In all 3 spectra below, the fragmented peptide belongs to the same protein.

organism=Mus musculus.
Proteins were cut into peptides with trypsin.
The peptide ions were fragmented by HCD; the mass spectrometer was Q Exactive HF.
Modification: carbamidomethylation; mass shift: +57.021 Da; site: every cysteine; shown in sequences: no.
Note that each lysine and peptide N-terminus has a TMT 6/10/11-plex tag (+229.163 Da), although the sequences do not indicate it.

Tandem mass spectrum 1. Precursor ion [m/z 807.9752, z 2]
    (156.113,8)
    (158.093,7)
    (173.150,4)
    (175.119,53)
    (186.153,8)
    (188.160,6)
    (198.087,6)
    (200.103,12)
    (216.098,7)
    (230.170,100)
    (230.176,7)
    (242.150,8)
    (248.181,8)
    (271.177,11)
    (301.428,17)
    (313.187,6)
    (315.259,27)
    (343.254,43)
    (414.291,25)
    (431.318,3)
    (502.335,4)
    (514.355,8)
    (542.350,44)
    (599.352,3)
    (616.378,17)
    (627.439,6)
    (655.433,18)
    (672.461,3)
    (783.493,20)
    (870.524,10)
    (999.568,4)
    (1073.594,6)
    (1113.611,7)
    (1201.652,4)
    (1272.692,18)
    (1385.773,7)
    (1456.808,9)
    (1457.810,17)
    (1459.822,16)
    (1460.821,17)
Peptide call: LAQLQSENTLLR (firm, 99%)
Explained peaks:
    (156.113,8) ?
    (158.093,7) y1-NH3
    (173.150,4) ?
    (175.119,53) y1
    (186.153,8) ?
    (188.160,6) ?
    (198.087,6) internal-QS-H2O
    (200.103,12) internal-AQ
    (216.098,7) internal-QS
    (230.170,100) intact tag
    (230.176,7) ?
    (242.150,8) internal-QL
    (248.181,8) ?
    (271.177,11) y2-NH3
    (301.428,17) ?
    (313.187,6) internal-AQL
    (315.259,27) a1
    (343.254,43) b1
    (414.291,25) b2
    (431.318,3) ?
    (502.335,4) y4
    (514.355,8) a3
    (542.350,44) b3
    (599.352,3) y5-NH3
    (616.378,17) y5
    (627.439,6) a4
    (655.433,18) b4
    (672.461,3) ?
    (783.493,20) b5
    (870.524,10) b6
    (999.568,4) b7
    (1073.594,6) y9
    (1113.611,7) b8
    (1201.652,4) y10
    (1272.692,18) y11
    (1385.773,7) ?
    (1456.808,9) ?
    (1457.810,17) ?
    (1459.822,16) ?
    (1460.821,17) ?

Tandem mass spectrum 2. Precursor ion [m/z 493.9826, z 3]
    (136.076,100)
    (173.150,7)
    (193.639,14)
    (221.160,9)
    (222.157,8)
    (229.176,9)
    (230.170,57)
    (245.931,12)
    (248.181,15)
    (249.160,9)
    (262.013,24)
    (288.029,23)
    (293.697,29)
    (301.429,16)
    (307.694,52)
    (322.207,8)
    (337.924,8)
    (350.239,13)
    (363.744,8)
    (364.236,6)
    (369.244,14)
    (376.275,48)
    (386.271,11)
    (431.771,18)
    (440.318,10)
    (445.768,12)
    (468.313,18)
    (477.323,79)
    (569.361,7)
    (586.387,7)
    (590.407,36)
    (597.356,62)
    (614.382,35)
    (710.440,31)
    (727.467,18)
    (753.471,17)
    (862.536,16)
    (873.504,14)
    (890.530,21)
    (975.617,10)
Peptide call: RVEIYLTK (firm, 99%)
Explained peaks:
    (136.076,100) imm. Y
    (173.150,7) ?
    (193.639,14) b1++
    (221.160,9) ?
    (222.157,8) ?
    (229.176,9) ?
    (230.170,57) intact tag
    (245.931,12) ?
    (248.181,15) ?
    (249.160,9) ?
    (262.013,24) ?
    (288.029,23) ?
    (293.697,29) ?
    (301.429,16) ?
    (307.694,52) b3++
    (322.207,8) ?
    (337.924,8) ?
    (350.239,13) ?
    (363.744,8) ?
    (364.236,6) b4++
    (369.244,14) ?
    (376.275,48) y1
    (386.271,11) b1
    (431.771,18) ?
    (440.318,10) ?
    (445.768,12) b5++
    (468.313,18) b2-NH3
    (477.323,79) y2
    (569.361,7) ?
    (586.387,7) a3
    (590.407,36) y3
    (597.356,62) b3-NH3
    (614.382,35) b3
    (710.440,31) b4-NH3
    (727.467,18) b4
    (753.471,17) y4
    (862.536,16) a5
    (873.504,14) b5-NH3
    (890.530,21) b5
    (975.617,10) ?

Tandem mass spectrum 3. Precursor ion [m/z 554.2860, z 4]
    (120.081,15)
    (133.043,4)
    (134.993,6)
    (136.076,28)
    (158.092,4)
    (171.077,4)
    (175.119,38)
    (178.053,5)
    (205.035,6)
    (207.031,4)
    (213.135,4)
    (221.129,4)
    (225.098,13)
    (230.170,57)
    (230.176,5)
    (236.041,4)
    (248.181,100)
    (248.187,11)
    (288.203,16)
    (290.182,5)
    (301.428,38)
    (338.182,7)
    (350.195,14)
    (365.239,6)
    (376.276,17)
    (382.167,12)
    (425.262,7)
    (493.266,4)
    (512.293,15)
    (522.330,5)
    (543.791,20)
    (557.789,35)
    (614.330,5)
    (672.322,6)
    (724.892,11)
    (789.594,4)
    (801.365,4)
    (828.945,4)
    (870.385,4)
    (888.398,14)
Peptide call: LEDRNQELVSECSHLR (firm, 99%)
Explained peaks:
    (120.081,15) ?
    (133.043,4) imm. C(cam)
    (134.993,6) ?
    (136.076,28) ?
    (158.092,4) y1-NH3
    (171.077,4) ?
    (175.119,38) y1
    (178.053,5) ?
    (205.035,6) ?
    (207.031,4) ?
    (213.135,4) y3++
    (221.129,4) ?
    (225.098,13) ?
    (230.170,57) intact tag
    (230.176,5) ?
    (236.041,4) ?
    (248.181,100) ?
    (248.187,11) ?
    (288.203,16) y2
    (290.182,5) ?
    (301.428,38) ?
    (338.182,7) internal-SHL
    (350.195,14) ?
    (365.239,6) ?
    (376.276,17) ?
    (382.167,12) ?
    (425.262,7) y3
    (493.266,4) b6++
    (512.293,15) y4
    (522.330,5) ?
    (543.791,20) ?
    (557.789,35) b7++
    (614.330,5) b8++
    (672.322,6) y5
    (724.892,11) ?
    (789.594,4) ?
    (801.365,4) y6
    (828.945,4) ?
    (870.385,4) y7-H2O
    (888.398,14) y7

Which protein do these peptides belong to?
Ankyrin repeat domain-containing protein 26 (Ankrd26, Q811D2).